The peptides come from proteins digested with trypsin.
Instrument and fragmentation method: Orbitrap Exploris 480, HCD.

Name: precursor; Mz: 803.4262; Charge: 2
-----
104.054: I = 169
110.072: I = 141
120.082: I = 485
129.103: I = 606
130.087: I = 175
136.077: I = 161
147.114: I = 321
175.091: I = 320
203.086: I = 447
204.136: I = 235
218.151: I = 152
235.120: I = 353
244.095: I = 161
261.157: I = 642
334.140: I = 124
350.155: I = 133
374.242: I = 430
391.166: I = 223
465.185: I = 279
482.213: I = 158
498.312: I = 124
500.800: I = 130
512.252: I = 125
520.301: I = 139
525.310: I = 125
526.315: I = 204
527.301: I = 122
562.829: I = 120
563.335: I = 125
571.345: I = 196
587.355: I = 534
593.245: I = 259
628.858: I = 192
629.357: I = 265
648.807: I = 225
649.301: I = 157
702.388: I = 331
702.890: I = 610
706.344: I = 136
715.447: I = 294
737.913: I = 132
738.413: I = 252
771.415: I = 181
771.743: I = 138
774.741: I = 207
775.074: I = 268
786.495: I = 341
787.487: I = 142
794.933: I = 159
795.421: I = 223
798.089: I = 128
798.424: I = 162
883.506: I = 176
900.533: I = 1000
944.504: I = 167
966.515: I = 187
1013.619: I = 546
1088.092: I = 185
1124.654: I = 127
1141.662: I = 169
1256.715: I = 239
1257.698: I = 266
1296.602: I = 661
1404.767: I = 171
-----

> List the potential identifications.
MAFDQINAKGGVLGGK [99%]

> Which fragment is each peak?
imm(M) 104.054, imm(F) 120.082, y1-H2O 129.103, y1-NH3 130.087, y1 147.114, a2 175.091, b2 203.086, y2 204.136, int(DQ) 244.095, y3 261.157, int(AFD) 334.140, b3 350.155, y4 374.242, int(FDQ) 391.166, b4 465.185, y12-NH3 2+ 562.829, y12-NH3 2+ M+1 563.335, y12 2+ 571.345, y7 587.355, b5 593.245, y13 2+ 628.858, y13 2+ M+1 629.357, y14 2+ 702.388, y8 715.447, y15 2+ 737.913, y9 786.495, y10-NH3 883.506, y10 900.533, y11 1013.619, y12-NH3 1124.654, y12 1141.662, y13 1256.715

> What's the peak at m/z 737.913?
m/z 737.913: y15 2+, the last 15 residues (AFDQINAKGGVLGGK), charge 2+.

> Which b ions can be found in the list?
b2, b3, b4 and b5.

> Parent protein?
Extracellular ligand-binding receptor (DEACI_0435, A0A8S0XAH4), residues 61 to 76.